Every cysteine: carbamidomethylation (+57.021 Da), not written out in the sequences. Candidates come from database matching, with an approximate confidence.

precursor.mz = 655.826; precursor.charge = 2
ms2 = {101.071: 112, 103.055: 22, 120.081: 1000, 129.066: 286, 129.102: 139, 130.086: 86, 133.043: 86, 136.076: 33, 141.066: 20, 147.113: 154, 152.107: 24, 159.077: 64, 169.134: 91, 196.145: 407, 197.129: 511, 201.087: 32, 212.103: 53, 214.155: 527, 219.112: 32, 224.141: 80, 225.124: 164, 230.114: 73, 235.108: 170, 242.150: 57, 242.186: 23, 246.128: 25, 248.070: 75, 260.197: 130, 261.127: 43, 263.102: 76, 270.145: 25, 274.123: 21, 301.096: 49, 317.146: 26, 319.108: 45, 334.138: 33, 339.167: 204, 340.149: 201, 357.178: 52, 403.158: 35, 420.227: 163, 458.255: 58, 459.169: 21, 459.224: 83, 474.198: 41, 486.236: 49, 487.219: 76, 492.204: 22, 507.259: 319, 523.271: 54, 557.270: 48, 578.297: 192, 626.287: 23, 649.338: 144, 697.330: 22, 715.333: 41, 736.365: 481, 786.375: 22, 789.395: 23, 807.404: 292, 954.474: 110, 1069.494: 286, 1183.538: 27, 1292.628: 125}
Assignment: QIDFASAASCLK (almost certain, 99%)
Chemical formula: C56H91N15O19S
Monoisotopic mass: 1309.6336 Da
Cleavages seen: 10 of 11
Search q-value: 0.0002
Source protein: 2-dehydro-3-deoxy-phosphogluconate aldolase (TPE_0516, S5ZKA0)
Residues whose order the peaks leave open: Q1-I2
Assignments:
y1: 147.113
y2: 260.197
y3: 420.227
y4: 507.259
y5: 578.297
y6: 649.338
y7: 736.365
y8: 807.404
y9: 954.474
y10: 1069.494
b2: 242.150
b3: 357.178
y1-H2O: 129.102
y1-NH3: 130.086
y2-H2O: 242.186
y8-H2O: 789.395
b2-H2O: 224.141
b2-NH3: 225.124
b3-H2O: 339.167
b3-NH3: 340.149
b4-H2O: 486.236
b4-NH3: 487.219
b5-H2O: 557.270
b8-H2O: 786.375
a1: 101.071
a2: 214.155
int AS-H2O: 141.066
int AS: 159.077
int ASA-H2O: 212.103
int FA: 219.112
int ASA: 230.114
int DF-CO: 235.108
int CL-CO: 246.128
int SC: 248.070
int DF: 263.102
int CL: 274.123
int ASC-H2O: 301.096
int SAAS: 317.146
int ASC: 319.108
int DFA: 334.138
imm F: 120.081
imm C(cam): 133.043

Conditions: Conditions of this sample: organism: Treponema pedis; material: cell pellet. Digestion: trypsin. The mass spectrometer used for acquisition was Q Exactive.